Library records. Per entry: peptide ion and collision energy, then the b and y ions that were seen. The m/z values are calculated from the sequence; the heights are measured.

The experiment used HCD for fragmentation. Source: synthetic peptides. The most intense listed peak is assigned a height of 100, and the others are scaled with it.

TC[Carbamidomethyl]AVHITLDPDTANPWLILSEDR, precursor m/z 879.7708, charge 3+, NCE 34
175.119	33	y1
262.086	6	b2
290.146	12	y2
333.123	10	b3
419.188	8	y3
423.240	2	y7++
432.191	5	b4
506.221	28	y4
564.806	12	y9++
569.250	27	b5
612.290	4	b11++
619.305	46	y5
662.814	8	b12++
682.334	37	b6
698.332	3	b13++
732.389	54	y6
755.354	2	b14++
765.383	5	y13++
783.382	13	b7
845.473	65	y7
871.423	5	y15++
896.466	12	b8
1011.493	82	b9
1031.552	32	y8
1128.605	100	y9
1223.573	10	b11
1242.648	24	y10
1313.685	7	y11
1324.620	3	b12
1395.657	5	b13
1509.700	14	b14

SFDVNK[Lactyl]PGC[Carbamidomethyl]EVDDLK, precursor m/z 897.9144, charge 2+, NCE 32
147.113	15	y1
235.108	28	b2
260.197	16	y2
350.135	100	b3
375.224	9	y3
449.203	14	b4
490.251	18	y4
516.737	1	y9++
563.246	14	b5
589.319	12	y5
673.816	1	y11++
718.362	10	y6
763.362	25	b6
780.864	1	y13++
824.862	1	b14++
860.415	1	b7
935.414	7	y8
1077.467	1	b9

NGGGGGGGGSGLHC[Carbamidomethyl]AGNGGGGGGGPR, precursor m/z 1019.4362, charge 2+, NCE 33
671.322	21	y9
785.365	39	y10
842.386	66	y11
913.423	73	y12
962.415	41	y25++
1073.454	100	y13
1210.513	85	y14

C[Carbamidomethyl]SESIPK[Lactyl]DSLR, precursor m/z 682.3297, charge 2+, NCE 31
175.119	8	y1
288.203	1	y2
375.235	7	y3
394.219	8	y6++
450.761	1	y7++
490.262	4	y4
602.314	1	y10++
690.378	2	y5
787.431	100	y6
900.515	7	y7
987.547	14	y8
989.424	1	b8
1116.589	9	y9
1203.622	4	y10

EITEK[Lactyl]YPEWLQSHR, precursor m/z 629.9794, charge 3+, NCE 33
175.119	24	y1
243.134	12	b2
264.138	2	y4++
312.178	7	y2
320.680	3	y5++
399.210	20	y3
413.720	6	y6++
478.241	2	y7++
526.767	40	y8++
527.268	64	y4
608.299	26	y9++
640.353	26	y5
708.357	5	y10++
772.878	2	y11++
823.402	2	y12++
826.432	33	y6
955.474	14	y7
1052.527	100	y8
1215.591	19	y9
1415.707	2	y10